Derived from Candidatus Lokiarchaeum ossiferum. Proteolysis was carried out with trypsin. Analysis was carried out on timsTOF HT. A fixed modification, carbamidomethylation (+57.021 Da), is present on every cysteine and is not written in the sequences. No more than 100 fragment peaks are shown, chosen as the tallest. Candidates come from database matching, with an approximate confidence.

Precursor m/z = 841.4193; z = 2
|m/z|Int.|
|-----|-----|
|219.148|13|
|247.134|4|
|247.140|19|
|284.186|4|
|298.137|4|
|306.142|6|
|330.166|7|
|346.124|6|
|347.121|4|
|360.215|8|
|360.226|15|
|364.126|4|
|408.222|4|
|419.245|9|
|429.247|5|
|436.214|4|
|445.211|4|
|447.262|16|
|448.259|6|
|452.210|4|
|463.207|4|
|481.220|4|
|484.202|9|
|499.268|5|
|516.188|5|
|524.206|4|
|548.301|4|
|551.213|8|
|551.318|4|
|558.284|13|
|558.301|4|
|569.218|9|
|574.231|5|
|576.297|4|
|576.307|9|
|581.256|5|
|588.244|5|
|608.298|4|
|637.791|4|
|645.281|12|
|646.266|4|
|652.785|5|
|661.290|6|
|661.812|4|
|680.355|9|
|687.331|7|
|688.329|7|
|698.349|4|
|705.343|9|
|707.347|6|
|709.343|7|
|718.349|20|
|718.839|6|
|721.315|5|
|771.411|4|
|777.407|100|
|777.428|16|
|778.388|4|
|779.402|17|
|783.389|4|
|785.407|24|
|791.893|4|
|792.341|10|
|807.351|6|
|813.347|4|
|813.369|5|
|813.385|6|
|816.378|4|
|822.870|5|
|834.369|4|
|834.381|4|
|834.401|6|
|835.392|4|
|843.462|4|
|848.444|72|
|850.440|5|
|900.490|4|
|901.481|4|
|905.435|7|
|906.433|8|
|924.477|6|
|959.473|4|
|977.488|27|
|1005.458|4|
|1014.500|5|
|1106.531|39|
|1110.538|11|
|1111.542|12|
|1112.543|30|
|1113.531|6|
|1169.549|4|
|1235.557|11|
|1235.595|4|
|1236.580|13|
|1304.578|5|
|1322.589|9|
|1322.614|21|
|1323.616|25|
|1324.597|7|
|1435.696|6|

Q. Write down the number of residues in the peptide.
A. 14 residues long.

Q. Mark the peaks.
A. 419.25 = y(3) +IMR; 680.36 = y(5) +NF; 777.41 = y(6) +P; 848.44 = y(7) +A; 977.49 = y(8) +E; 1106.53 = y(9) +E; 1235.56 = y(10) +E; 1322.61 = y(11) +S; 661.81 = y(11)++; 1435.70 = y(12) +I; 718.35 = y(12)++; 791.89 = y(13)++ +F; 247.14 = b(2) +VF; 360.23 = b(3) +I; 447.26 = b(4) +S; 576.31 = b(5) +E; 705.34 = b(6) +E; 834.38 = b(7) +E; 905.44 = b(8) +A; 548.30 = y(4)-H2O; 959.47 = y(8)-H2O; 1304.58 = y(11)-H2O; 709.34 = y(12)-H2O++; 429.25 = b(4)-H2O; 558.28 = b(5)-H2O; 687.33 = b(6)-H2O; 816.38 = b(7)-H2O; 219.15 = a(2); 298.14 = int(EAP); 330.17 = int(ISE); 346.12 = int(SEE); 1323.62 = y(11) M+1

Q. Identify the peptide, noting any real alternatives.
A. VFISEEEAPNFIMR [firm]

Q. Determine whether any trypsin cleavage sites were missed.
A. Zero.

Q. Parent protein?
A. Cupin type-2 domain-containing protein (NEF87_004169, A0ABY6HZ91), residues 27 to 40.

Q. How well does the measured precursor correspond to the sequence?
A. Referenced to the computed m/z of 841.4163, the error is +3.5 ppm.